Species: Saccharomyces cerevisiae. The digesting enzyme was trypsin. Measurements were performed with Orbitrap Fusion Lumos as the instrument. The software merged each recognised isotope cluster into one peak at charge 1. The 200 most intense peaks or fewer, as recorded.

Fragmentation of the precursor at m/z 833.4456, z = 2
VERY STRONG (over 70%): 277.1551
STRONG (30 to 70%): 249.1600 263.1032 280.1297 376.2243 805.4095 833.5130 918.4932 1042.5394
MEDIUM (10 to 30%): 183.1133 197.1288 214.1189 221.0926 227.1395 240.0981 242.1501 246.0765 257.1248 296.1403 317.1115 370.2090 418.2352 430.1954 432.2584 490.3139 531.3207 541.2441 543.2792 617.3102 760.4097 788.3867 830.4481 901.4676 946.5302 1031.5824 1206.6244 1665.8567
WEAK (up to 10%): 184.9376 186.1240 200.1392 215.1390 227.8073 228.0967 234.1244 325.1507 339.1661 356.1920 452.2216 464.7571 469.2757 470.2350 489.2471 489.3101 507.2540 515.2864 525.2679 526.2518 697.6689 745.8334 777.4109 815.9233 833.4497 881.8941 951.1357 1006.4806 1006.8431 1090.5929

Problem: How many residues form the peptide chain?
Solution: Residues: 14.

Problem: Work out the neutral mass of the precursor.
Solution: 1664.877 Da, calculated as (m/z − 1.00728) × 2.

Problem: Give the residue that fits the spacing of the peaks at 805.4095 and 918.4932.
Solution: Taking the difference yields 113.0837, in agreement with leucine or isoleucine (L/I), residue mass 113.0841.

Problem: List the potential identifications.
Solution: LYVISDNIIQQVNF
How sure: almost certain
Also possible: none found

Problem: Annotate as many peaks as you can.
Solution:
ion	m/z
b2	277.1551
b3	376.2243
b8	918.4932
a2	249.1600
y2	280.1297
b7	805.4095
y2-NH3	263.1032
internal IQQ	370.2090
internal VN	214.1189
b7-NH3	788.3867
internal IQ	242.1501
internal QQ	257.1248
internal ISDN	430.1954
b9	1031.5824
internal SDN	317.1115
b8-NH3	901.4676
internal QQVN	470.2350
b4	489.3101
y4-H2O	489.2471
y4	507.2540
prec++	833.4497
a7	777.4109
internal QQV	356.1920
internal NIIQ	469.2757
internal VN-CO	186.1240